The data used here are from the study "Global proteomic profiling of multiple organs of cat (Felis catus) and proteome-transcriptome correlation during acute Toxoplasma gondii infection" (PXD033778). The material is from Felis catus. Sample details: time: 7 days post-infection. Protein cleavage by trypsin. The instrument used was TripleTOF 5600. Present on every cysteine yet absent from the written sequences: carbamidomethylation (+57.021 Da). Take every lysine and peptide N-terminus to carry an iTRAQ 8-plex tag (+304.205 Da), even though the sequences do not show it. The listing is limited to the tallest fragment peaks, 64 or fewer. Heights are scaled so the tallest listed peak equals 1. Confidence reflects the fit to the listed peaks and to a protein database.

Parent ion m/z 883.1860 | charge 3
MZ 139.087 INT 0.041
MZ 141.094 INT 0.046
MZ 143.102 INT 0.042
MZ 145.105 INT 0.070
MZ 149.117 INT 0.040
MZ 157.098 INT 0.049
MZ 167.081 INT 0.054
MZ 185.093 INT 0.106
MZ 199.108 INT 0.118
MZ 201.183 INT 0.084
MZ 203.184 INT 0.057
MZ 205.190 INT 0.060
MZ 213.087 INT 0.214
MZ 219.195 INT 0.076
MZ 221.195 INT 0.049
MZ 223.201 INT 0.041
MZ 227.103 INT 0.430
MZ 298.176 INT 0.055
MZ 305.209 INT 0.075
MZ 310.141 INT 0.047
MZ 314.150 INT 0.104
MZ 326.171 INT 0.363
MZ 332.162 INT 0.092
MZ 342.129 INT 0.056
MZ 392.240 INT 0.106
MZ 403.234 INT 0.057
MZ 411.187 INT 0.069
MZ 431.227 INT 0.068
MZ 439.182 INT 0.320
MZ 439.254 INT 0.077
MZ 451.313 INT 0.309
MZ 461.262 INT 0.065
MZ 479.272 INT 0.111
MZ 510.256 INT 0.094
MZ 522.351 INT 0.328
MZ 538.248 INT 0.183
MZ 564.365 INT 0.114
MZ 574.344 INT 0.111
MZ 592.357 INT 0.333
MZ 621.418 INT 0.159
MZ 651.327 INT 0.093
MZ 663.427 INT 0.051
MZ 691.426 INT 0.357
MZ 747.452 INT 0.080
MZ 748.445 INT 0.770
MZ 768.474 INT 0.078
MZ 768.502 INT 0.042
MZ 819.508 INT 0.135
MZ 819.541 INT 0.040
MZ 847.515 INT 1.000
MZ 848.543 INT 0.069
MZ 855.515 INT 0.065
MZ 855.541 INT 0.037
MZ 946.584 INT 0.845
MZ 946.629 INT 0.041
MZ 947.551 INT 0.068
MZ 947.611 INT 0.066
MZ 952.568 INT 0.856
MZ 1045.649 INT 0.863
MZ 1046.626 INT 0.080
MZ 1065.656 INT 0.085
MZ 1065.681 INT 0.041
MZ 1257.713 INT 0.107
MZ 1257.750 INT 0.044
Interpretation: SSLVGVVVPDPEVLPSFVAK
Certainty: very strong, 99%
Mods: only the fixed ones
Molecular formula: C109[13C]14H203N27[15N]2O34
Theoretical neutral mass: 2646.5458 Da
Precursor mass error: -3.6 ppm
Share of listed intensity explained: 83%
Bonds covered: 16 of 19
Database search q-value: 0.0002
Source protein: Long-chain-fatty-acid--CoA ligase (ACSL5, A0ABI7W132)
Location: 633-652
Protein's organism: Felis catus
Neutral mass: 2646.536 Da
What each peak is: int(VG) = 157.098, int(PS-H2O) = 167.081, int(PS) = 185.093, int(PE-CO) = 199.108, int(PD) = 213.087, int(PE) = 227.103, int(LPS) = 298.176, tag ion = 305.209, int(PEV) = 326.171, int(DPE) = 342.129, b1 = 392.240, int(PSFV) = 431.227, int(PDPE) = 439.182, int(PEVL) = 439.254, y1 = 451.313, b2-H2O = 461.262, b2 = 479.272, y2 = 522.351, int(PDPEV) = 538.248, a3 = 564.365, b3-H2O = 574.344, b3 = 592.357, y3 = 621.418, int(PDPEVL) = 651.327, a4 = 663.427, b4 = 691.426, b5 = 748.445, y4 = 768.474, b6 = 847.515, y5 = 855.515, b7 = 946.584, y6 = 952.568, b8 = 1045.649, y7 = 1065.656, b10 = 1257.713